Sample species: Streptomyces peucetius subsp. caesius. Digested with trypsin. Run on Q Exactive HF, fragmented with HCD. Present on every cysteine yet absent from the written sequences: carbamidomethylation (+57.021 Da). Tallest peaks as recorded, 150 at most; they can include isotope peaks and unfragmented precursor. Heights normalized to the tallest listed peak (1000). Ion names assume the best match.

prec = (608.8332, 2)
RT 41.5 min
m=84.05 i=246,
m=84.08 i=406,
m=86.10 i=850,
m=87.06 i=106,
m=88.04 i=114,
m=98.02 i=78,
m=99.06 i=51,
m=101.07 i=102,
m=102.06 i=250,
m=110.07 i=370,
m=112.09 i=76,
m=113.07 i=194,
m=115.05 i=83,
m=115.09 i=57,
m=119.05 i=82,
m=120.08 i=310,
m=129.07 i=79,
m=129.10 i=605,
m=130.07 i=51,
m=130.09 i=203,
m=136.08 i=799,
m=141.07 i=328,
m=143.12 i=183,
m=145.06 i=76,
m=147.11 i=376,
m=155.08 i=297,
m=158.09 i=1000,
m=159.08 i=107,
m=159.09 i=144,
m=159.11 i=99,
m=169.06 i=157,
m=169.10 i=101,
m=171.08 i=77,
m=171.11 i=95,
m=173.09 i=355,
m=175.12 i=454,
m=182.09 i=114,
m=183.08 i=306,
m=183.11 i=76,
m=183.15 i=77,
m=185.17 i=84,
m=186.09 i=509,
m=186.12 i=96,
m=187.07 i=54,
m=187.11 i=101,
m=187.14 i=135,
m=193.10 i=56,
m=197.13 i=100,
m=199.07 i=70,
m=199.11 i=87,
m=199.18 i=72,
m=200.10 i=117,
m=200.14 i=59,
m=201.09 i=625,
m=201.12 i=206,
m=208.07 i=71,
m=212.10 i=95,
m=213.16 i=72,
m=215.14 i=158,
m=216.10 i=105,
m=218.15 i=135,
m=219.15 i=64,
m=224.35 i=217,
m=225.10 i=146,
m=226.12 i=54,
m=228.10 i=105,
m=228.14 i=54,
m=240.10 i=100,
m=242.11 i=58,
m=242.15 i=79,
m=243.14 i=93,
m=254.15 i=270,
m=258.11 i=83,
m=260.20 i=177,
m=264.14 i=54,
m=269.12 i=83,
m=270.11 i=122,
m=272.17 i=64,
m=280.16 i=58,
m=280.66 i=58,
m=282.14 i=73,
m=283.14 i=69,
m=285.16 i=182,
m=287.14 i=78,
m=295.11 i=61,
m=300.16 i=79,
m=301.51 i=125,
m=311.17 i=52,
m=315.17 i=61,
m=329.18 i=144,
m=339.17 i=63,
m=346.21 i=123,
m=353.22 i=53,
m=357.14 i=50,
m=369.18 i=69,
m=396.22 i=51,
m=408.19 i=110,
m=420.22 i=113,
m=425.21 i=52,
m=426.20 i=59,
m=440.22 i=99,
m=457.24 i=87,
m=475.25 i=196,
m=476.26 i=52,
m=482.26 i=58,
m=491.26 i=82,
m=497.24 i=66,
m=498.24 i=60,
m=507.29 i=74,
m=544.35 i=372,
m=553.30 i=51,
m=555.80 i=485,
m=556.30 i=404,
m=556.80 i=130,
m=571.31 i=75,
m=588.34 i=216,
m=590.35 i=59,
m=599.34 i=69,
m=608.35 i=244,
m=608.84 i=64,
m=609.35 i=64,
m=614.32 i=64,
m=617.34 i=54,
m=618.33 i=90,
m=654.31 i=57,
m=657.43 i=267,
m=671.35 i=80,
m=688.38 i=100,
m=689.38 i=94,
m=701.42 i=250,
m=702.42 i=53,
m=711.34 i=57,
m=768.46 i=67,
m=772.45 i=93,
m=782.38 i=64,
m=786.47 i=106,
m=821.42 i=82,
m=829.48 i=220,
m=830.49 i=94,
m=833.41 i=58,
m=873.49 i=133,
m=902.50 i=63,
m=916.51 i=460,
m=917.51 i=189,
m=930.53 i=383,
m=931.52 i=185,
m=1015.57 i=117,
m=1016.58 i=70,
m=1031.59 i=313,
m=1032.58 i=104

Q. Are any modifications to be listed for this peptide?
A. No modifications to list.

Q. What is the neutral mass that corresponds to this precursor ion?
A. Evaluating 2 × (m/z − 1.00728) gives 1215.652 Da.

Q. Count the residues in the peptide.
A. The peptide is 12 residues long.

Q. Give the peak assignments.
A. a2 158.09 | imm L/I 86.10 | y1-H2O 129.10 | b2 186.09 | imm K-NH3 84.08 | y9 930.53 | y1 147.11 | y5 544.35 | y10 1031.59 | y6 657.43 | imm E 102.06 | imm E-H2O 84.05 | y1-NH3 130.09 | internal-IGN 285.16 | y2 260.20 | b2-NH3 169.06 | y8 873.49 | b3-NH3 270.11 | y7 786.47 | a1 87.06 | b3-H2O 269.12 | internal-EIG 300.16 | b3 287.14 | y10-H2O++ 507.29 | internal-EIG-H2O 282.14 | y7-H2O 768.46

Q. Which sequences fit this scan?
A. NATGSEIGNILK
Confidence in the match: 99%
Other contenders: none close

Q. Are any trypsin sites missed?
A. No missed cleavages.

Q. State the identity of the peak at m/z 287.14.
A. m/z 287.14 is identified as b3, representing the first 3 residues (NAT), charge 1+.

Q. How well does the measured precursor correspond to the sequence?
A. The deviation from the calculated m/z of 608.8302 is +4.9 ppm.

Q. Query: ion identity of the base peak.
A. That peak, m/z 158.09, is a2: the first 2 residues (NA), charge 1+, minus CO.